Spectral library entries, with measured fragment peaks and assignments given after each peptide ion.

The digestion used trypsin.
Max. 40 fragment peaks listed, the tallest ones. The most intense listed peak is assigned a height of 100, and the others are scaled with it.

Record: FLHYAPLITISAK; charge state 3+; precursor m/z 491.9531
110.07[36] immonium H|115.09[9]|120.08[49] immonium F|
129.10[34] y1-H2O|130.09[18] y1-NH3|136.08[60] immonium Y|
143.12[9]|147.11[38] y1|169.13[8]|
175.12[14]|183.15[20] PL-CO internal|185.16[8]|
187.14[35] IT-CO internal|197.13[11] IT-H2O internal|200.14[11] y2-H2O|
201.12[8] y2-NH3|207.11[24]|211.14[10] PL internal|
215.14[28] IT internal|218.15[21] y2|233.16[8] a2|
301.13[10] HY internal|302.67[9]|305.18[79] y3|
329.67[17]|351.19[12]|355.20[13]|
365.19[30] b6(2+)|372.17[10] HYA internal|398.22[38] b3|
418.26[30] y4|495.27[18]|513.24[10]|
519.31[100] y5|561.28[23] b4|604.32[10] a5|
632.32[68] b5|632.40[48] y6|729.37[15] b6|
842.45[32] b7
Match confidence: 0.99

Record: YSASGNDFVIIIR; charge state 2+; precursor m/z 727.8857
110.07[9]|120.08[40] immonium F|129.10[29]|
131.08[8] SA-CO internal|136.08[100] immonium Y|147.11[10]|
159.08[16] SA internal|169.10[7]|171.11[7]|
175.12[45] y1|178.09[11]|183.15[9]|
197.13[10]|201.12[10]|211.14[6]|
216.07[7]|223.11[37] a2|233.09[52] b2-H2O|
233.16[11]|249.16[8]|251.10[28] b2|
261.16[8]|272.17[11]|283.14[11]|
288.20[24] y2|304.13[24] b3-H2O|401.29[36] y3|
514.29[9]|514.37[43] y4|613.44[36] y5|
760.51[55] y6|875.53[33] y7|885.46[8]|
989.57[23] y8|1027.58[10]|1046.60[61] y9|
1133.63[67] y10|1194.61[10]|1204.67[51] y11|
1291.70[25] y12
Match confidence: 0.99